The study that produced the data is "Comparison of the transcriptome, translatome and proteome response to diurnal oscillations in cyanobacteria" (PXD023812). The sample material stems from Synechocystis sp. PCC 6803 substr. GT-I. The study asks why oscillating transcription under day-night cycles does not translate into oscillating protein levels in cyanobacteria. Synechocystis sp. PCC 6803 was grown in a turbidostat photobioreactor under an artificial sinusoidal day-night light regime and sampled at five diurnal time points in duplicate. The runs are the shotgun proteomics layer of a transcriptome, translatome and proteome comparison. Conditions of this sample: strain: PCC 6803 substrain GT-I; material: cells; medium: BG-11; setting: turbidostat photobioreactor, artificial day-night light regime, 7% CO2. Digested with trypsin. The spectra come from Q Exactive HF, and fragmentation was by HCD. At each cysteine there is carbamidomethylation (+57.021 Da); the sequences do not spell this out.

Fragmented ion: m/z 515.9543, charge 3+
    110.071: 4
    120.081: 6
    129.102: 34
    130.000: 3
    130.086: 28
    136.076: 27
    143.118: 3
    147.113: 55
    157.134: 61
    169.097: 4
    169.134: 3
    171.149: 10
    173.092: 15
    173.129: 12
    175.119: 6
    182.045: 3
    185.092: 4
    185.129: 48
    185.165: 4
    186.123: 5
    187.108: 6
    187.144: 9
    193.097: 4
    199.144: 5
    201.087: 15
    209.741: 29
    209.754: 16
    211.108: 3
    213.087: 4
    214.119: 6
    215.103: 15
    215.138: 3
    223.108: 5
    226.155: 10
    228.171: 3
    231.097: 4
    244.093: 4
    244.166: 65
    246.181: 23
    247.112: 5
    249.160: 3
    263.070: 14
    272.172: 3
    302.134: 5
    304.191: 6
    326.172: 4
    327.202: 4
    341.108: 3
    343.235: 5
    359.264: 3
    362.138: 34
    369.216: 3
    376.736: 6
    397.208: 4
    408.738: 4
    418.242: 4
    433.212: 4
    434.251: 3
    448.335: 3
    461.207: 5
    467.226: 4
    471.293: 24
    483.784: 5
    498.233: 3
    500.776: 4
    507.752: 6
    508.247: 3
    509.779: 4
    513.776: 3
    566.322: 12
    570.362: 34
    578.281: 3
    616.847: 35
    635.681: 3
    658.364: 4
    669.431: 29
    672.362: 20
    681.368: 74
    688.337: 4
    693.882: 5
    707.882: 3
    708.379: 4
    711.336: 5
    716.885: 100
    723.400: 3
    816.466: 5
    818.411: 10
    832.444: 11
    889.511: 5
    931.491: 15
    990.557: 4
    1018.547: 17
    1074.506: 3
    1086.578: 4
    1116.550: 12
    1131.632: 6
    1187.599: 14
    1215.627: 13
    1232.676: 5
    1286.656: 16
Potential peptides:
- IAETLT(+27.99)GSRETIVK, 85%
Modifications: formylation on T6
Chemical formula: C66H116N18O24
Calculated monoisotopic mass: 1544.8410 Da
Backbone bonds with an ion: 9 of 13
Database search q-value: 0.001
Source protein: Allophycocyanin alpha chain (apcA, Q01951)
Annotation: y1-H2O at 129.10; y1-NH3 at 130.09; y1 at 147.11; a2 at 157.13; internal AE-CO at 173.09; b2 at 185.13; internal TL-CO at 187.14; internal AE at 201.09; internal ET-H2O at 213.09; internal TL at 215.14; y2-H2O at 228.17; internal ET at 231.10; y2 at 246.18; internal AET at 302.13; y3 at 359.26; b4-H2O at 397.21; y9-H2O++ at 500.78; y9++ at 509.78; y10++ at 566.32; y11++ at 616.85; y12-H2O++ at 672.36; y12++ at 681.37; y13-H2O++ at 707.88; y13-NH3++ at 708.38; y13++ at 716.89; y8 at 889.51; y9 at 1018.55; y10 at 1131.63; b11 at 1187.60; y11 at 1232.68